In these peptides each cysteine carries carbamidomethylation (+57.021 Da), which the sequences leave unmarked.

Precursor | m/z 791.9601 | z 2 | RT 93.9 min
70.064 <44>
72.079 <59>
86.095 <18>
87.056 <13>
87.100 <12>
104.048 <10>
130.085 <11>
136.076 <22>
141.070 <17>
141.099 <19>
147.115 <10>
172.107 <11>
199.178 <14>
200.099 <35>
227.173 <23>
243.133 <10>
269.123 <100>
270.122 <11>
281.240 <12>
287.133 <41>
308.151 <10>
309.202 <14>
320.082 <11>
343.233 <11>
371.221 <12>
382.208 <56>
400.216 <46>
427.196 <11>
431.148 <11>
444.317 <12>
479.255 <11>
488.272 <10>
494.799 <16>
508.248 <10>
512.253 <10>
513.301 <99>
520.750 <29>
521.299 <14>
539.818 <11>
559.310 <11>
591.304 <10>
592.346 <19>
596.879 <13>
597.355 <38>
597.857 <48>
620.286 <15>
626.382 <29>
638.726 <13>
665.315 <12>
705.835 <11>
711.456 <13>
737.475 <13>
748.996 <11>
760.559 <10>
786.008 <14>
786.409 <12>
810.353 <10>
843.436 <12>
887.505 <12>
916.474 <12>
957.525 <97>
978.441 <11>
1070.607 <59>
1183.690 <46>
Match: (carb)-GVSILLPTDVVIADK, probability 40%
Neutral mass: 1581.906 Da
Explained peaks:
70.064 <44> [immonium P]
72.079 <59> [immonium V]
86.095 <18> [immonium L/I]
87.056 <13> [?]
87.100 <12> [?]
104.048 <10> [?]
130.085 <11> [y1-NH3]
136.076 <22> [?]
141.070 <17> [?]
141.099 <19> [?]
147.115 <10> [y1]
172.107 <11> [a2]
199.178 <14> [internal IL-CO]
200.099 <35> [?]
227.173 <23> [internal IL]
243.133 <10> [?]
269.123 <100> [b3-H2O]
270.122 <11> [?]
281.240 <12> [?]
287.133 <41> [b3]
308.151 <10> [?]
309.202 <14> [?]
320.082 <11> [?]
343.233 <11> [?]
371.221 <12> [?]
382.208 <56> [b4-H2O]
400.216 <46> [b4]
427.196 <11> [?]
431.148 <11> [?]
444.317 <12> [?]
479.255 <11> [?]
488.272 <10> [?]
494.799 <16> [?]
508.248 <10> [?]
512.253 <10> [?]
513.301 <99> [b5]
520.750 <29> [?]
521.299 <14> [?]
539.818 <11> [?]
559.310 <11> [?]
591.304 <10> [?]
592.346 <19> [y11++]
596.879 <13> [?]
597.355 <38> [?]
597.857 <48> [?]
620.286 <15> [?]
626.382 <29> [b6]
638.726 <13> [?]
665.315 <12> [?]
705.835 <11> [?]
711.456 <13> [?]
737.475 <13> [?]
748.996 <11> [?]
760.559 <10> [?]
786.008 <14> [?]
786.409 <12> [?]
810.353 <10> [?]
843.436 <12> [y8-NH3]
887.505 <12> [?]
916.474 <12> [?]
957.525 <97> [y9]
978.441 <11> [?]
1070.607 <59> [y10]
1183.690 <46> [y11]

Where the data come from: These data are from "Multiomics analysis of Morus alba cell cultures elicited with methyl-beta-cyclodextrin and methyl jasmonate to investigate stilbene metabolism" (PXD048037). The sample was prepared from Morus alba. Sample details: material: suspension culture cells; extract: total protein, phenol extraction, tryptic digest. The digestion used trypsin. Acquisition details: instrument 6550 iFunnel Q-TOF LC/MS, fragmentation CID.